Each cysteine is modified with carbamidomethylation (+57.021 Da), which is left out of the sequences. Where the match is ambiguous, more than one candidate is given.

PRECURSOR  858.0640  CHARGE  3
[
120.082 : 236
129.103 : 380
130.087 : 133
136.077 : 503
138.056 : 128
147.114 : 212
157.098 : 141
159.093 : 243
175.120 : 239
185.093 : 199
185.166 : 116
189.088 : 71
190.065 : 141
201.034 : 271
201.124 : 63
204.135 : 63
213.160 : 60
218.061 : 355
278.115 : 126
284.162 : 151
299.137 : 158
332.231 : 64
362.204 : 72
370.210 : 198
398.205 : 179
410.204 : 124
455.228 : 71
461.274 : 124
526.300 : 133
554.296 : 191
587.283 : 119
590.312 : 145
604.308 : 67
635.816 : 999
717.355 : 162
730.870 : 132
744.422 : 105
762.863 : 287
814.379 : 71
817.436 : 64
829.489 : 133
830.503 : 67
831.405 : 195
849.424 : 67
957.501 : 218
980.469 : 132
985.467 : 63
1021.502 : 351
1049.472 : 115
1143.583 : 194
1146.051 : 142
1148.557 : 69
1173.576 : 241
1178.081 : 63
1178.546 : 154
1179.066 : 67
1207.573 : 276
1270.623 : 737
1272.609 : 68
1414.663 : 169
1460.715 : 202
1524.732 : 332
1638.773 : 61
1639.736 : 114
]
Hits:
  GCPSGGVGVYNPGYWGM[Oxidation]NIEEGKK: 90%
Chemical formula: C112H166N30O36S2; Explained intensity: 42%; Bonds covered: 10 of 23; Observed mass: 2571.170 Da; Residues the ladder does not order: G1-C2, P3-Y10, P12-Y14, G16-M17, N18-I19, G22-K23
Peak annotations: y1 (147.11), y3 (332.23), y4 (461.27), y5 (590.31), y7 (817.44), y9 (1021.50), y10 (1207.57), y13 (1524.73), y13++ (762.86), y14 (1638.77), b2 (218.06), y1-H2O (129.10), y1-NH3 (130.09), y9-CH4SO (957.50), y10-CH4SO (1143.58), y13-CH4SO (1460.72), y13-CH4SO++ (730.87), a2 (190.07), internal PSGG (299.14), internal PSGGV (398.21), internal PSGGVG (455.23), Imm-Y (136.08), Imm-W (159.09)

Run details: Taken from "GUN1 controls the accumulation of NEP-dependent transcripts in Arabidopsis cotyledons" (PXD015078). The sample material stems from Arabidopsis thaliana. Experimental condition: strain: Col-0; genotype: wild type; material: seedlings (cotyledons); treatment: lincomycin; time: 6 days after sowing; extract: soluble protein fraction. Digested with trypsin. Mass spectrometer used: Q Exactive.